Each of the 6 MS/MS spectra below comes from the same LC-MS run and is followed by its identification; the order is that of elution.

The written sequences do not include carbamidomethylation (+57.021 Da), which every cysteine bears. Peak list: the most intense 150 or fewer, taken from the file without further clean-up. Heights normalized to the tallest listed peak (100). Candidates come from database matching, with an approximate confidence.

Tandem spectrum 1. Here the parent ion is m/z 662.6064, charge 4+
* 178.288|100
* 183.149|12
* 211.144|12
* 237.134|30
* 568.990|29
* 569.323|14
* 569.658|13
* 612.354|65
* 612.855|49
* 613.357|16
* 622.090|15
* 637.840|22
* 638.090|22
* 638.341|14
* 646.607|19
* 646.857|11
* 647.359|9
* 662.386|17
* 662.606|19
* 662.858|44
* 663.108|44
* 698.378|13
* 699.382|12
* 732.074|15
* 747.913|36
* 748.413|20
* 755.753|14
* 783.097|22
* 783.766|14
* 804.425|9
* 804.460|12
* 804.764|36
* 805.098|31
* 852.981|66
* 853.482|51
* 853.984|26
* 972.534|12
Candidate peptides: {"VHM[Oxidation]AHITHPLVGDPVYGGRPRPPK": "strong, 90%"}
Modifications: oxidation on M3
Chemical formula: C119H187N37O30S
Matched intensity: 69%
Taxon: Escherichia coli
Matched peaks:
* 852.981 = y16 2+
* 612.354 = y11 2+
* 853.482 = y16 2+ isotope
* 612.855 = y11 2+ isotope
* 662.858 = p 4+ isotope
* 663.108 = p 4+ 2nd isotope
* 747.913 = y14 2+
* 237.134 = b2
* 568.990 = y16 3+
* 853.984 = y16 2+ 2nd isotope
* 638.090 = y23 4+ isotope
* 637.840 = y23 4+
* 748.413 = y14 2+ isotope
* 646.607 = p-CH4SO 4+
* 662.606 = p 4+
* 613.357 = y11 2+ 2nd isotope
* 569.323 = y16 3+ isotope
* 638.341 = y23 4+ 2nd isotope
* 569.658 = y16 3+ 2nd isotope
* 698.378 = y13 2+
* 183.149 = int. PL-CO
* 211.144 = int. PL
* 804.460 = y15 2+
* 646.857 = p-CH4SO 4+ isotope
* 804.425 = y22 3+

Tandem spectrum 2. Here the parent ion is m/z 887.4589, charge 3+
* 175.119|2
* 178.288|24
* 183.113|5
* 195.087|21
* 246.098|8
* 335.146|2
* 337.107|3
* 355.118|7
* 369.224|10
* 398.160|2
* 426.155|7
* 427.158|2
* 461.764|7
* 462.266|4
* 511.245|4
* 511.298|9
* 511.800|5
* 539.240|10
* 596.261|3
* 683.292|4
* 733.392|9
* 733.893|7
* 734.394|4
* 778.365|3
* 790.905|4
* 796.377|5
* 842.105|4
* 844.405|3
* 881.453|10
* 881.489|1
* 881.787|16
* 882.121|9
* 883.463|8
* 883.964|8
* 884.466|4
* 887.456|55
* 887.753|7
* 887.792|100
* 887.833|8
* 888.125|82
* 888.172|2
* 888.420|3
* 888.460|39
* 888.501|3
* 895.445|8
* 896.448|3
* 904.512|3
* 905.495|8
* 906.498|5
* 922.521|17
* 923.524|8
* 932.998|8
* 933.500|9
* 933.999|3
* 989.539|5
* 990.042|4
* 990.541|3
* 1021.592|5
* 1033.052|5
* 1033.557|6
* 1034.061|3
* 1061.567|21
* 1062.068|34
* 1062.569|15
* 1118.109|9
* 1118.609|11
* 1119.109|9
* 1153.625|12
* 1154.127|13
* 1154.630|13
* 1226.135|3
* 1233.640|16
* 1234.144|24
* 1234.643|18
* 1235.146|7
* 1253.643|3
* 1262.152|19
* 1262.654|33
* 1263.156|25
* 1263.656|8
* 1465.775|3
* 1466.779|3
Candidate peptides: {"HGCALGSIVGKDESVEVPSVGGRPPR": "very strong, 99%"}
Modifications: only the fixed ones
Chemical formula: C112H186N36O37S
Matched intensity: 92%
Taxon: Escherichia coli
Matched peaks:
* 887.792 = p 3+ isotope
* 888.125 = p 3+ 2nd isotope
* 887.456 = p 3+
* 888.460 = p 3+ 3rd isotope
* 1062.068 = y21 2+ isotope
* 1262.654 = y25 2+ isotope
* 1263.156 = y25 2+ 2nd isotope
* 1234.144 = y24 2+ isotope
* 1061.567 = y21 2+
* 195.087 = b2
* 1262.152 = y25 2+
* 1234.643 = y24 2+ 2nd isotope
* 922.521 = y9
* 1233.640 = y24 2+
* 881.787 = p-H2O 3+ isotope
* 1062.569 = y21 2+ 2nd isotope
* 1154.127 = y23 2+ isotope
* 1154.630 = y23 2+ 2nd isotope
* 1153.625 = y23 2+
* 1118.609 = y22 2+ isotope
* 369.224 = y3
* 881.453 = p-H2O 3+
* 539.240 = b5
* 882.121 = p-H2O 3+ 2nd isotope
* 933.500 = y18 2+ isotope
* 1118.109 = y22 2+
* 1119.109 = y22 2+ 2nd isotope
* 511.298 = y10 2+
* 733.392 = y14 2+
* 905.495 = y9-NH3
* 883.463 = y17 2+
* 883.964 = y17 2+ isotope
* 1263.656 = y25 2+ 3rd isotope
* 895.445 = b9
* 932.998 = y18 2+
* 923.524 = y9 isotope
* 733.893 = y14 2+ isotope
* 426.155 = b4
* 355.118 = b3
* 461.764 = y9 2+
* 1235.146 = y24 2+ 3rd isotope
* 1033.557 = y20 2+ isotope
* 989.539 = y19 2+
* 796.377 = b8
* 1033.052 = y20 2+
* 906.498 = y9-NH3 isotope
* 511.800 = y10 2+ isotope
* 1021.592 = y10
* 990.042 = y19 2+ isotope
* 884.466 = y17 2+ 2nd isotope
* 734.394 = y14 2+ 2nd isotope
* 683.292 = b7
* 790.905 = y15 2+
* 511.245 = a5
* 462.266 = y9 2+ isotope
* 990.541 = y19 2+ 2nd isotope
* 1465.775 = y14
* 778.365 = b8-H2O
* 933.999 = y18 2+ 2nd isotope
* 337.107 = b3-H2O
* 896.448 = b9 isotope
* 1034.061 = y20 2+ 2nd isotope
* 1466.779 = y14 isotope
* 1253.643 = y25-NH3 2+
* 596.261 = b6
* 904.512 = y9-H2O
* 427.158 = b4 isotope
* 175.119 = y1
* 398.160 = a4

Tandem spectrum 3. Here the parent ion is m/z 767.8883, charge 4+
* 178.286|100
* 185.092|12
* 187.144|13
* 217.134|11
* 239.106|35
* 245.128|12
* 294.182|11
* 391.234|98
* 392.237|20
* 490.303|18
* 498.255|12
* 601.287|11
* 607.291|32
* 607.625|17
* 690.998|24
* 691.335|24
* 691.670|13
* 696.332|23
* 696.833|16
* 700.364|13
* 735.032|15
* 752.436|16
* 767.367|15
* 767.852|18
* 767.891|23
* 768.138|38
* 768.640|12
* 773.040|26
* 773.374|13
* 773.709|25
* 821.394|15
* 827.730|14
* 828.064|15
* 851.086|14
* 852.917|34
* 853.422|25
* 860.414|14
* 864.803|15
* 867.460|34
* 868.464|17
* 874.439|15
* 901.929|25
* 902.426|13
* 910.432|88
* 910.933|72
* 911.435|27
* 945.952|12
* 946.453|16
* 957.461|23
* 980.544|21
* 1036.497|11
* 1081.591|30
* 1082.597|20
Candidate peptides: {"SREVVEQEYRDQGKDPATLDYVVPFK": "strong, 90%"}
Modifications: none
Chemical formula: C136H210N36O45
Matched intensity: 65%
Taxon: Escherichia coli
Matched peaks:
* 391.234 = y3
* 910.432 = b15 2+
* 910.933 = b15 2+ isotope
* 768.138 = p 4+ isotope
* 867.460 = y7
* 852.917 = b14 2+
* 607.291 = b15 3+
* 1081.591 = y9
* 911.435 = b15 2+ 2nd isotope
* 773.040 = b20 3+
* 773.709 = b20 3+ 2nd isotope
* 853.422 = b14 2+ isotope
* 957.461 = b8
* 767.891 = p 4+
* 696.332 = b11 2+
* 980.544 = y8
* 1082.597 = y9 isotope
* 392.237 = y3 isotope
* 490.303 = y4
* 607.625 = b15 3+ isotope
* 868.464 = y7 isotope
* 752.436 = y6
* 696.833 = b11 2+ isotope
* 860.414 = b22 3+
* 700.364 = b6
* 773.374 = b20 3+ isotope
* 498.255 = int. PATLD
* 245.128 = int. PF
* 217.134 = int. PF-CO
* 294.182 = y2

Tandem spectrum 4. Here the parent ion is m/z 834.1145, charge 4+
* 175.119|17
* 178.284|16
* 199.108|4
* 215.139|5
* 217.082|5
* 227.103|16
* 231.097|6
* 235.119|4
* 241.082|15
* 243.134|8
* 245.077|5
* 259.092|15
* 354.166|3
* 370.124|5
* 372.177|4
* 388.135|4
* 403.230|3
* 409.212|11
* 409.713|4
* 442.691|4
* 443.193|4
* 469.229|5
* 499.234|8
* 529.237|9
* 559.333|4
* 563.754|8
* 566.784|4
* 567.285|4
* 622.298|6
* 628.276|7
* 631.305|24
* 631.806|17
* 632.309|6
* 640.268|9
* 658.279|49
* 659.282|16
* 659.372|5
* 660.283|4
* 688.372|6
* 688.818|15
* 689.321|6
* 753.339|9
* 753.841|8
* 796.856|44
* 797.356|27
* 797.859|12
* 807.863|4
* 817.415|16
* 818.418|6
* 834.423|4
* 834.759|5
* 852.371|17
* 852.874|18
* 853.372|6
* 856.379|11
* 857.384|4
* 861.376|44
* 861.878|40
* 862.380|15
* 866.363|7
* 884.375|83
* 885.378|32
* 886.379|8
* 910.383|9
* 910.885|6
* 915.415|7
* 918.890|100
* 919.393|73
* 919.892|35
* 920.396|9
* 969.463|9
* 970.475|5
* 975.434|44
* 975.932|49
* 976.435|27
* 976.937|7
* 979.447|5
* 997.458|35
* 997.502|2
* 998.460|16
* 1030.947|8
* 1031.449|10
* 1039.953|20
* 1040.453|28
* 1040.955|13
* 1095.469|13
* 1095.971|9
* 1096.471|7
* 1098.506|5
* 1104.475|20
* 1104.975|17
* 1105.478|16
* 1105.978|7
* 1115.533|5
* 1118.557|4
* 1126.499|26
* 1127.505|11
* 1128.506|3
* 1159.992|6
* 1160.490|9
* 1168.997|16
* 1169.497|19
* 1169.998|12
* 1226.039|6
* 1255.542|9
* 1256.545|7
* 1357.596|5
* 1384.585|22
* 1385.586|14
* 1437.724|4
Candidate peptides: {"ERNEEPEIEEEIDESEDETVDEERVER": "very strong, 99%"}
Modifications: none
Chemical formula: C133H209N37O63
Matched intensity: 96%
Taxon: Escherichia coli
Matched peaks:
* 918.890 = y15 2+
* 884.375 = b7
* 919.393 = y15 2+ isotope
* 975.932 = y16 2+ isotope
* 658.279 = b5
* 861.376 = y14 2+
* 975.434 = y16 2+
* 796.856 = y13 2+
* 861.878 = y14 2+ isotope
* 997.458 = b8
* 919.892 = y15 2+ 2nd isotope
* 885.378 = b7 isotope
* 1040.453 = y17 2+ isotope
* 797.356 = y13 2+ isotope
* 976.435 = y16 2+ 2nd isotope
* 1126.499 = b9
* 631.305 = y10 2+
* 1384.585 = b11
* 1104.475 = y18 2+
* 1039.953 = y17 2+
* 1169.497 = y19 2+ isotope
* 852.874 = y14-H2O 2+ isotope
* 1104.975 = y18 2+ isotope
* 631.806 = y10 2+ isotope
* 852.371 = y14-H2O 2+
* 175.119 = y1
* 1105.478 = y18 2+ 2nd isotope
* 659.282 = b5 isotope
* 998.460 = b8 isotope
* 227.103 = int. EP
* 817.415 = y6
* 1168.997 = y19 2+
* 688.818 = y11 2+
* 259.092 = int. EE
* 862.380 = y14 2+ 2nd isotope
* 241.082 = int. EE-H2O
* 1385.586 = b11 isotope
* 1095.469 = y18-H2O 2+
* 1040.955 = y17 2+ 2nd isotope
* 797.859 = y13 2+ 2nd isotope
* 1169.998 = y19 2+ 2nd isotope
* 1127.505 = b9 isotope
* 409.212 = y6 2+
* 856.379 = a7
* 1031.449 = y17-H2O 2+ isotope
* 753.339 = y12 2+
* 969.463 = a8
* 910.383 = y15-NH3 2+
* 1095.971 = y18-H2O 2+ isotope
* 1160.490 = y19-NH3 2+
* 529.237 = b4
* 640.268 = b5-H2O
* 1255.542 = b10
* 920.396 = y15 2+ 3rd isotope
* 563.754 = b9 2+
* 886.379 = b7 2nd isotope
* 1030.947 = y17-H2O 2+
* 753.841 = y12 2+ isotope
* 499.234 = b8 2+
* 243.134 = int. EI
* 628.276 = b10 2+
* 866.363 = b7-H2O
* 915.415 = y7-NH3
* 1105.978 = y18 2+ 3rd isotope
* 1256.545 = b10 isotope
* 1096.471 = y18-H2O 2+ 2nd isotope
* 976.937 = y16 2+ 3rd isotope
* 231.097 = int. ET
* 689.321 = y11 2+ isotope
* 853.372 = y14-H2O 2+ 2nd isotope
* 910.885 = y15-NH3 2+ isotope
* 622.298 = y10-H2O 2+
* 818.418 = y6 isotope
* 688.372 = y5
* 632.309 = y10 2+ 2nd isotope
* 1159.992 = y19-H2O 2+
* 979.447 = b8-H2O
* 1115.533 = y9-NH3
* 1098.506 = a9
* 245.077 = int. DE
* 469.229 = int. EPEI
* 970.475 = a8 isotope
* 215.139 = int. EI-CO
* 370.124 = int. EEE-H2O
* 217.082 = int. ES
* 388.135 = int. EEE
* 566.784 = y9 2+
* 567.285 = y9 2+ isotope
* 442.691 = b7 2+
* 372.177 = int. EIE
* 559.333 = y4
* 199.108 = int. EP-CO
* 443.193 = b7 2+ isotope
* 857.384 = a7 isotope
* 409.713 = y6 2+ isotope
* 660.283 = b5 2nd isotope
* 403.230 = y3
* 1128.506 = b9 2nd isotope
* 354.166 = int. EIE-H2O

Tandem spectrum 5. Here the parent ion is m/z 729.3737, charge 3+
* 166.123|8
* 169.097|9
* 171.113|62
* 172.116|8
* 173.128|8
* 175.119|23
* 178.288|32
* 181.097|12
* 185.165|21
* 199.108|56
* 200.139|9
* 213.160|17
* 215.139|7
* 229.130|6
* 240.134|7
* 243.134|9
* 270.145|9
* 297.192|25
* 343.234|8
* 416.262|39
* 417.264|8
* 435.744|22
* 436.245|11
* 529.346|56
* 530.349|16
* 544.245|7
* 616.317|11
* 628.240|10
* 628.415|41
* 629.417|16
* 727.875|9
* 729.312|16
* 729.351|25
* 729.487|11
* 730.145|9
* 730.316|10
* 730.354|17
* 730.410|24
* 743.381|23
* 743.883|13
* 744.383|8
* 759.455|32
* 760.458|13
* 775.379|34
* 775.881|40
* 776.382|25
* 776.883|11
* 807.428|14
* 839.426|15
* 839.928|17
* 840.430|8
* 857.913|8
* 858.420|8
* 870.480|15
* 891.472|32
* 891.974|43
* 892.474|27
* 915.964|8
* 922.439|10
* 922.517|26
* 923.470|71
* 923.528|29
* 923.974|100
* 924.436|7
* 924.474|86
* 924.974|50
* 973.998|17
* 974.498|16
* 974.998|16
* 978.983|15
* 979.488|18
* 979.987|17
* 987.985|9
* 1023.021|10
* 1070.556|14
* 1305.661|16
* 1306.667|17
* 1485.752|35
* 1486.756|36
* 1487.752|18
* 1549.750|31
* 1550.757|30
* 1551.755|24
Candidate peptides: {"AAPTPAKPM[Oxidation]GPNDYMVIGLAR": "very strong, 99%"}
Modifications: oxidation on M9
Chemical formula: C96H156N26O28S2
Matched intensity: 69%
Taxon: Escherichia coli
Matched peaks:
* 923.974 = y17 2+ isotope
* 924.474 = y17 2+ 2nd isotope
* 923.470 = y17 2+
* 529.346 = y5
* 924.974 = y17 2+ 3rd isotope
* 891.974 = y17-CH4SO 2+ isotope
* 628.415 = y6
* 775.881 = y14 2+ isotope
* 416.262 = y4
* 1486.756 = y14-CH4SO isotope
* 1485.752 = y14-CH4SO
* 775.379 = y14 2+
* 891.472 = y17-CH4SO 2+
* 759.455 = y7
* 1549.750 = y14
* 1550.757 = y14 isotope
* 923.528 = y8 isotope
* 892.474 = y17-CH4SO 2+ 2nd isotope
* 922.517 = y8
* 297.192 = int. PAK
* 776.382 = y14 2+ 2nd isotope
* 1551.755 = y14 2nd isotope
* 175.119 = y1
* 743.381 = y14-CH4SO 2+
* 1487.752 = y14-CH4SO 2nd isotope
* 839.928 = y15 2+ isotope
* 1306.667 = y12 isotope
* 973.998 = y18 2+
* 1305.661 = y12
* 530.349 = y5 isotope
* 629.417 = y6 isotope
* 974.998 = y18 2+ 2nd isotope
* 974.498 = y18 2+ isotope
* 839.426 = y15 2+
* 807.428 = y15-CH4SO 2+
* 760.458 = y7 isotope
* 743.883 = y14-CH4SO 2+ isotope
* 616.317 = y11-NH3 2+
* 776.883 = y14 2+ 3rd isotope
* 628.240 = int. PM[Oxidation]GPND
* 270.145 = int. APT
* 417.264 = y4 isotope
* 840.430 = y15 2+ 2nd isotope
* 744.383 = y14-CH4SO 2+ 2nd isotope
* 240.134 = b3
* 229.130 = y2-NH3

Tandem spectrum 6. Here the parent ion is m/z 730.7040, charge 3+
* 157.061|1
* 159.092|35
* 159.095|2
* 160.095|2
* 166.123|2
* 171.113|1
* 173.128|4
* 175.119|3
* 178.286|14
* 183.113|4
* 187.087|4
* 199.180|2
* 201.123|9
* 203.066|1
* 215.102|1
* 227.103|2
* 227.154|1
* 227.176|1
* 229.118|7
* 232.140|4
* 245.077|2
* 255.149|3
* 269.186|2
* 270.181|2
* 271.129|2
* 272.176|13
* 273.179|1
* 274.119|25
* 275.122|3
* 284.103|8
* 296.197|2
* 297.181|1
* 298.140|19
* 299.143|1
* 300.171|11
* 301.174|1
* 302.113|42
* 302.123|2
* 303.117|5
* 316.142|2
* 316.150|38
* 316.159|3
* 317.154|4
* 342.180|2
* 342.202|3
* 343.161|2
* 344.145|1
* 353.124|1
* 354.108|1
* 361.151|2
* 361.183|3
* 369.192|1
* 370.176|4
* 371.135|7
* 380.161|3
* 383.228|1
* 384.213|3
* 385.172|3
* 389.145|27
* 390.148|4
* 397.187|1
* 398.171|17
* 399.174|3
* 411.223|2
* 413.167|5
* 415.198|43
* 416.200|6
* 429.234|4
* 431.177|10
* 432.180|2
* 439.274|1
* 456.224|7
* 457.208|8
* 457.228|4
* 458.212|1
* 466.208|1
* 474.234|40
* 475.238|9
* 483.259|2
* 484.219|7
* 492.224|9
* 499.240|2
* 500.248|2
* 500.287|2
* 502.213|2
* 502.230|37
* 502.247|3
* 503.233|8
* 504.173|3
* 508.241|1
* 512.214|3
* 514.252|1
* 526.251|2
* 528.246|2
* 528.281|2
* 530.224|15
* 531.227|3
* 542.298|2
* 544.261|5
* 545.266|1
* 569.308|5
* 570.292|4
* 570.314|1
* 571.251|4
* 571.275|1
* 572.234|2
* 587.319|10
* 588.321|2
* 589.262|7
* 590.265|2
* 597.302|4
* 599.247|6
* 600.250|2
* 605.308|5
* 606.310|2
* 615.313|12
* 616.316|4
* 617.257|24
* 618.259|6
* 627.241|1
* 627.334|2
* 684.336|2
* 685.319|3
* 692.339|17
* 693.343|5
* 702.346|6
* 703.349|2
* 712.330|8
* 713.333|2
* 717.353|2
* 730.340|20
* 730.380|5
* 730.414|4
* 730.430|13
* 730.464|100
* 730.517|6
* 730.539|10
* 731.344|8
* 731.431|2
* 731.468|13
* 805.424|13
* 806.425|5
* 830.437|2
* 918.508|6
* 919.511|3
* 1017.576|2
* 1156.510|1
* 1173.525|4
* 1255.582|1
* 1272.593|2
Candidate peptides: {"GLVDEINTSDEVILSLMEGR": "strong, 90%"}
Modifications: none
Chemical formula: C92H156N24O35S
Matched intensity: 9%
Taxon: Escherichia coli
Matched peaks:
* 692.339 = y6
* 805.424 = y7
* 492.224 = y4
* 918.508 = y8
* 693.343 = y6 isotope
* 605.308 = y5
* 806.425 = y7 isotope
* 232.140 = y2
* 1173.525 = b11
* 919.511 = y8 isotope
* 361.183 = y3
* 175.119 = y1
* 1272.593 = b12
* 627.334 = b6
* 1017.576 = y9
* 500.287 = y9-H2O 2+
* 270.181 = b3
* 606.310 = y5 isotope
* 171.113 = b2
* 514.252 = b5
* 1156.510 = b11-NH3

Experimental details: Sampled organism(s): Escherichia coli. Sample conditions: run type: fraction series; strain: K12; material: affinity pull-down eluate from cell lysate; genotype: SPA-tagged nusG; treatment: anti-FLAG pull-down, bait NusG; extract: sulfo-SDA crosslinked tryptic peptides, peptide size exclusion fraction; fraction: SEC fraction 07. Digestion protease: trypsin. MS instrument: Orbitrap Fusion Lumos.